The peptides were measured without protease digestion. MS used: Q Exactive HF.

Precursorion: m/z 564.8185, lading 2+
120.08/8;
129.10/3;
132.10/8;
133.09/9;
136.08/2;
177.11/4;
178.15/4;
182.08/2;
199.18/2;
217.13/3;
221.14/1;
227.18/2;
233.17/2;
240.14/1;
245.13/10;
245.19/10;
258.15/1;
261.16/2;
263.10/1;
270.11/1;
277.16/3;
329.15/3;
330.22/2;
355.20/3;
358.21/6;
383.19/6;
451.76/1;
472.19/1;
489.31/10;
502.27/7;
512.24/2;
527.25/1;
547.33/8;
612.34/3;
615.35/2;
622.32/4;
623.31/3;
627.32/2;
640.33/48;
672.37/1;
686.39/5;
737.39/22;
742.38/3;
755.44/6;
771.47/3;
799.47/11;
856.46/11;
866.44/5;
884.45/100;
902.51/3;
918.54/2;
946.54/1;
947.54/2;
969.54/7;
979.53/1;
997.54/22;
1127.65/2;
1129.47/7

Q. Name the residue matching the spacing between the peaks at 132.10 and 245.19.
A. Subtraction gives 113.09, which matches the residue mass of leucine or isoleucine (L/I) (113.08).

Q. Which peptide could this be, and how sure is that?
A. KEPDGIPFIL
Reliability: very strong, 99%

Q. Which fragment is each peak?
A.
ion	m/z
y1	132.10
y2	245.19
y4	489.31
b2	258.15
b3	355.20
b5	527.25
b6	640.33
b7	737.39
b8	884.45
b9	997.54
y2-H2O	227.18
b2-H2O	240.14
b6-H2O	622.32
b6-NH3	623.31
b8-H2O	866.44
b9-H2O	979.53
a6	612.34
a8	856.46
a9	969.54
PF-CO internal	217.13
FI-CO internal	233.17
PF internal	245.13
FI internal	261.16
PDG internal	270.11
IPF internal	358.21
PDGI internal	383.19
PDGIPF internal	627.32
Imm-F	120.08

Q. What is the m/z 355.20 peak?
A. Peak m/z 355.20 -> b3: the first 3 residues (KEP), charge 1+.

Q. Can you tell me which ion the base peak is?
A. Identity of m/z 884.45: b8 - the first 8 residues (KEPDGIPF), charge 1+.

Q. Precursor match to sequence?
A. With a calculated m/z of 564.8186, the error comes to -0.2 ppm.

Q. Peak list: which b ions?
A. b2, b3, b5, b6, b7, b8 and b9.